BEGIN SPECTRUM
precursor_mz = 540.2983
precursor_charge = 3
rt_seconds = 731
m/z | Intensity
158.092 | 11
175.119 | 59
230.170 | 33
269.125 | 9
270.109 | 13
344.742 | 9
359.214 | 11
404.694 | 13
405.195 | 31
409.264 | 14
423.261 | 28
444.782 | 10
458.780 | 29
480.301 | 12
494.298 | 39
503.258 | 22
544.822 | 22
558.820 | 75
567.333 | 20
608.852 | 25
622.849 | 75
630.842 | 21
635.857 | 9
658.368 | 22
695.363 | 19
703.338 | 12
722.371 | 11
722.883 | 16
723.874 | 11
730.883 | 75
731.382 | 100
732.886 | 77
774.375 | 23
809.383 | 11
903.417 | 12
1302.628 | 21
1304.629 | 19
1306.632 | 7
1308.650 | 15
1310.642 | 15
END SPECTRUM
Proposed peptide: [+229.1629]-EK[+229.1629]EAAEQAER
Certainty: 99%
Modified residues: a TMT 6/10/11-plex tag on the N-terminus and a TMT 6/10/11-plex tag on K2
Formula: C62[13C]8H117N17[15N]2O24
Precursor error: +0.2 ppm
Intensity explained: 46%
Backbone bonds with an ion: 9 of 9
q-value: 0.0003
Source protein: SWI/SNF-related matrix-associated actin-dependent regulator of chromatin subfamily E member 1 (Smarce1, Q56A18)
Position in protein: 269-278
Taxon: Rattus norvegicus
Precursor neutral mass: 1617.873 Da
Order taken from the database: none
Marked peaks:
175.12  y(1)
503.26  y(4)
703.34  y(6)
774.38  y(7)
903.42  y(8)
630.84  y(9) 2+
359.21  b(1)
423.26  b(3) 2+
458.78  b(4) 2+
494.30  b(5) 2+
558.82  b(6) 2+
622.85  b(7) 2+
658.37  b(8) 2+
722.88  b(9) 2+
158.09  y(1)-NH3
230.17  whole tag

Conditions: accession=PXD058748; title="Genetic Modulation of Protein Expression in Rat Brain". In terms of species, the sample is from Rattus norvegicus. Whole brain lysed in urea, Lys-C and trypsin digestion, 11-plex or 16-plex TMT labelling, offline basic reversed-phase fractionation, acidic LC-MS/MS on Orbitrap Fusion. Experimental condition: material: whole brain. Cleavage enzyme: trypsin. The peptide ions were fragmented by HCD; the mass spectrometer was Orbitrap Fusion.